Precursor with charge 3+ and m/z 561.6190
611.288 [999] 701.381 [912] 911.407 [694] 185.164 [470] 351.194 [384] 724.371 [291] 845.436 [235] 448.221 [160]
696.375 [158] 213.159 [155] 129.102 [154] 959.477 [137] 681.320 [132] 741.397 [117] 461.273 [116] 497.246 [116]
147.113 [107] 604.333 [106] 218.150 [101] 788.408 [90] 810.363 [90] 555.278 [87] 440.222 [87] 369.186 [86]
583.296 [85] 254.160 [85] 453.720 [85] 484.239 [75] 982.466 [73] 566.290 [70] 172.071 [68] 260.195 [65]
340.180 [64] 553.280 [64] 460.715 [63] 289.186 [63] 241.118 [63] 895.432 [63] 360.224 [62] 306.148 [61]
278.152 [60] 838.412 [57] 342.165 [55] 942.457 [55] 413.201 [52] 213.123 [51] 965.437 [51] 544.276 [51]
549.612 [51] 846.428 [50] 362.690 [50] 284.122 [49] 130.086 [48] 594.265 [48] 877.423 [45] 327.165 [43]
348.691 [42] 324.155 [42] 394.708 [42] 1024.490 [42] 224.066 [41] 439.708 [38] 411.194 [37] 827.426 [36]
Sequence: RPDAGNINGSPE[Methyl]TAAAK (0.90)
Modifications: methylation on E12 | Elemental formula: C69H115N23O26 | Calculated mass: 1681.8384 Da | Precursor error: -1.9 ppm | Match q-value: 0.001
Interpreted peaks: 611.288 = b6+; 701.381 = y7+; 351.194 = y7++; 724.371 = b7+; 845.436 = y9+; 448.221 = b9++; 696.375 = a7+; 129.102 = y1-H2O+; 959.477 = y10+; 461.273 = y5+; 497.246 = b5+; 147.113 = y1+; 604.333 = y6+; 218.150 = y2+; 788.408 = y8+; 555.278 = PE[Methyl]TAAA internal; 440.222 = b4+; 369.186 = b3+; 583.296 = a6+; 254.160 = b2+; 484.239 = PE[Methyl]TAA internal; 982.466 = b10+; 172.071 = GN internal; 289.186 = y3+; 241.118 = PE[Methyl] internal; 895.432 = b9+; 360.224 = y4+; 306.148 = b6++; 838.412 = b8+; 342.165 = PE[Methyl]T internal; 942.457 = y10-NH3+; 413.201 = PE[Methyl]TA internal; 213.123 = PE[Methyl]-CO internal; 965.437 = b10-NH3+; 362.690 = b7++; 284.122 = PDA internal; 130.086 = y1-NH3+; 594.265 = b6-NH3+; 877.423 = b9-H2O+; 324.155 = PE[Methyl]T-H2O internal; 394.708 = y8++; 439.708 = b9-NH3++; 411.194 = b8-NH3++; 827.426 = y9-H2O+

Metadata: Sample origin: Maribacter sp. MAR_2009_72. Proteins were digested with trypsin. Fragmentation was carried out by HCD, with Q Exactive HF as the instrument.